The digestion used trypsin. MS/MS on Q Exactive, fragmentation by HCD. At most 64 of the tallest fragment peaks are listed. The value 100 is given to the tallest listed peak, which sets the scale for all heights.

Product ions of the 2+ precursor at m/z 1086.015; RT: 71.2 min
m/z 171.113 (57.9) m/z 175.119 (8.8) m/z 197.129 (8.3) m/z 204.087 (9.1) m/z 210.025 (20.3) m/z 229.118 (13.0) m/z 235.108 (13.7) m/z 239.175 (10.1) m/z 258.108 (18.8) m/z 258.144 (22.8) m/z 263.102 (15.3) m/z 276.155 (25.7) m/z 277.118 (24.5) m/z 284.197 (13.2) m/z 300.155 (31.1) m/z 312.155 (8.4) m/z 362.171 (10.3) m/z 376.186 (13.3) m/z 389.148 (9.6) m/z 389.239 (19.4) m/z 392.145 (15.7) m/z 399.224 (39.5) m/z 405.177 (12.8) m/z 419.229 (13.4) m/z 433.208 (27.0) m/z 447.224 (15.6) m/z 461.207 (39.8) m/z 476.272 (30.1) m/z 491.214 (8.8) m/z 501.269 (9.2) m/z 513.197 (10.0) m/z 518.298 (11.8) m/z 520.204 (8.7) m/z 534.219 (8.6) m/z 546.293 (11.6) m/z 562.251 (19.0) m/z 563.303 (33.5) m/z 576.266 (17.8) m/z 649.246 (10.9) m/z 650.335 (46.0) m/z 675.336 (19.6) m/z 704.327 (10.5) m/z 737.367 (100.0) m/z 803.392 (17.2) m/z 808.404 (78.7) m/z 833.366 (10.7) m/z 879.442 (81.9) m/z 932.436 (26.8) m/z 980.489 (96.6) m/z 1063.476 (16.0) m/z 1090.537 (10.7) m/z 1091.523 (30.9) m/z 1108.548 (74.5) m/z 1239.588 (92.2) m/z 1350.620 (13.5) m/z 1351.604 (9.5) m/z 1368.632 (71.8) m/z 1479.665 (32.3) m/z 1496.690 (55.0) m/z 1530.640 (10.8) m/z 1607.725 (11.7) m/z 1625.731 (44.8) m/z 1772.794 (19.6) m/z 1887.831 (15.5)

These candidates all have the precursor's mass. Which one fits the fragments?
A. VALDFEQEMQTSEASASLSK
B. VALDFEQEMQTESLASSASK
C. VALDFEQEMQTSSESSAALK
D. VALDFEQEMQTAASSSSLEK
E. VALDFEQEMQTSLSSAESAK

D fits best. Ion matches (b and y): 17 for A, 17 for B, 17 for C, 24 for D and 17 for E.

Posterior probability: 0.99
Peak labels: 171.113 -> b2, 229.118 -> internal LD, 235.108 -> internal DF-CO, 258.108 -> internal EQ, 258.144 -> y2-H2O, 263.102 -> internal DF, 276.155 -> y2, 277.118 -> internal FE, 284.197 -> b3, 300.155 -> internal ALD, 376.186 -> internal LDF, 389.148 -> internal QEM, 389.239 -> y3, 392.145 -> internal DFE, 399.224 -> b4, 405.177 -> internal FEQ, 447.224 -> internal ALDF, 476.272 -> y4, 518.298 -> a5, 520.204 -> internal DFEQ, 534.219 -> internal FEQE, 546.293 -> b5, 563.303 -> y5, 650.335 -> y6, 675.336 -> b6, 737.367 -> y7, 803.392 -> b7, 808.404 -> y8, 879.442 -> y9, 932.436 -> b8, 980.489 -> y10, 1063.476 -> b9, 1090.537 -> y11-H2O, 1091.523 -> y11-NH3, 1108.548 -> y11, 1239.588 -> y12, 1350.620 -> y13-H2O, 1351.604 -> y13-NH3, 1368.632 -> y13, 1479.665 -> y14-NH3, 1496.690 -> y14, 1607.725 -> y15-H2O, 1625.731 -> y15, 1772.794 -> y16, 1887.831 -> y17